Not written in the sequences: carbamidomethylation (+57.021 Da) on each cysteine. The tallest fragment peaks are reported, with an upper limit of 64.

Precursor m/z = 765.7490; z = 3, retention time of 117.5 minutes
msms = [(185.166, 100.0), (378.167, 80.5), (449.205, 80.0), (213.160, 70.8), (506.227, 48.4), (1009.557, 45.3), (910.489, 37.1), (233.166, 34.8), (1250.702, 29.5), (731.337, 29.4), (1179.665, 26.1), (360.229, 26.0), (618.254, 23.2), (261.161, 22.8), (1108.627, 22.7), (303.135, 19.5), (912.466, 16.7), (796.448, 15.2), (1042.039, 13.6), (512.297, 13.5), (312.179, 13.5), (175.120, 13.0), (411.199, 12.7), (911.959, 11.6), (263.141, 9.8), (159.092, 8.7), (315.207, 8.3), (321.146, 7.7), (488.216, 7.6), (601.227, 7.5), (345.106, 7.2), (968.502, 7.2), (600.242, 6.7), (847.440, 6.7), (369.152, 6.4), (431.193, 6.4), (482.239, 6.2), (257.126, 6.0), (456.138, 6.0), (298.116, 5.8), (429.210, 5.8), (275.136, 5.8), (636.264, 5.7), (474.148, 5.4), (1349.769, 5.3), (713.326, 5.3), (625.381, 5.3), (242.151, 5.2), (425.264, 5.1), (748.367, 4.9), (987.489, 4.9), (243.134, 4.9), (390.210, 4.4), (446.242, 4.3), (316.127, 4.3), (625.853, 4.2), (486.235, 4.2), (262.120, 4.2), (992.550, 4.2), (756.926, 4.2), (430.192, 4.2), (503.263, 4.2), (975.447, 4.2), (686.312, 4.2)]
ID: VIFLEDNDVAAVVNGNLSIHR
Match confidence: 0.99
PTMs: none
Precursor mass error: +10.1 ppm
Intensity explained: 55%
Bonds covered: 16 of 20
Protein match: glutamine--fructose-6-phosphate transaminase (isomerizing) (NEMVEDRAFT_v1g175439, A7SXV0)
Residues: 271-291
Organism: Nematostella vectensis
Peak annotations:
| m/z | ion |
|---|---|
| 175.12 | y1 |
| 185.17 | a2 |
| 213.16 | b2 |
| 233.17 | int. IF-CO |
| 242.15 | int. VAA |
| 243.13 | int. LE |
| 261.16 | int. IF |
| 312.18 | y2 |
| 345.11 | int. DND |
| 360.23 | b3 |
| 390.21 | y7-NH3^2 |
| 425.26 | y3 |
| 474.15 | int. EDND |
| 512.30 | y4 |
| 625.38 | y5 |
| 625.85 | y12^2 |
| 796.45 | y7 |
| 847.44 | y16^2 |
| 910.49 | y8 |
| 911.96 | y17^2 |
| 912.47 | y17^2+i |
| 968.50 | y18^2 |
| 1009.56 | y9 |
| 1042.04 | y19^2 |
| 1108.63 | y10 |
| 1179.67 | y11 |
| 1250.70 | y12 |
| 1349.77 | y13 |

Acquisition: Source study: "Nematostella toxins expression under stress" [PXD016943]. The sample derives from Nematostella vectensis. Sample details: material: whole polyps (3 females pooled); strain: North Carolina population; treatment: control (20 °C, normal conditions). Peptides were produced with trypsin as the protease. Fragment spectra were generated by HCD and measured on Q Exactive.